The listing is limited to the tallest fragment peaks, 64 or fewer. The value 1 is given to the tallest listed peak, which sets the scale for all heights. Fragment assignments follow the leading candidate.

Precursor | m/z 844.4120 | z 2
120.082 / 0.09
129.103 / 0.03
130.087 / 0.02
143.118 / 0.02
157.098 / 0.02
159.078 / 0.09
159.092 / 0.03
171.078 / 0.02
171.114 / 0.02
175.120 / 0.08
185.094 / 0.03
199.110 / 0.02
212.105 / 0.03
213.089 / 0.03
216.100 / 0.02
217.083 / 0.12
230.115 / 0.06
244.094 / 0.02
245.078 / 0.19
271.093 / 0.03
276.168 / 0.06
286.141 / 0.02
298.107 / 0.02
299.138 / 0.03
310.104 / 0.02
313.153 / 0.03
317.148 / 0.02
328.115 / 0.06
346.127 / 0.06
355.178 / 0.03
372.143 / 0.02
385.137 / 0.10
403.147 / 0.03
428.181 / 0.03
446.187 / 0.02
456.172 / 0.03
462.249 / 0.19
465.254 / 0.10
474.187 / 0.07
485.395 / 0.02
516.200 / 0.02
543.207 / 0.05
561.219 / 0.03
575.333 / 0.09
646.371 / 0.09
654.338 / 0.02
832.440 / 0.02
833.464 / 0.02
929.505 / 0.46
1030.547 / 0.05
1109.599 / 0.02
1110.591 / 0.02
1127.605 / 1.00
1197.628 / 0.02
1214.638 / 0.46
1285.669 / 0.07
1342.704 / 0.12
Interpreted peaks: 175.120 y1; 276.168 y2; 462.249 y3; 575.333 y4; 646.371 y5; 929.505 y7; 465.254 y7++; 1030.547 y8; 1127.605 y9; 1214.638 y10; 1285.669 y11; 1342.704 y12; 245.078 b2; 346.127 b3; 403.147 b4; 474.187 b5; 561.219 b6; 1109.599 y9-H2O; 328.115 b3-H2O; 385.137 b4-H2O; 456.172 b5-H2O; 543.207 b6-H2O; 217.083 a2; 446.187 a5; 157.098 SP-CO internal; 159.078 TG internal; 171.114 PT-CO internal; 185.094 SP internal; 199.110 PT internal; 212.105 TGA-H2O internal; 216.100 GAS internal; 230.115 TGA internal; 286.141 SPT internal; 313.153 GASP internal; 317.148 TGAS internal; 355.178 PWA internal; 159.092 imm W
Top candidate: DETGASPTPWAIWTR (0.99)
Formula: C76H110N20O24 | Theoretical neutral mass: 1686.8002 Da | Share of listed intensity explained: 89% | Observed mass: 1686.809 Da | Order not shown by the fragments: D1-E2, P9-W10

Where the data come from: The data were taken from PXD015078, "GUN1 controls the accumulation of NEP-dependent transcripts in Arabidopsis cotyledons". The sample analysed here came from Arabidopsis thaliana. Sample details: strain: Col-0; genotype: wild type; material: seedlings (cotyledons); treatment: lincomycin; time: 6 days after sowing; extract: soluble protein fraction. Digest: trypsin. Spectra were acquired on Q Exactive.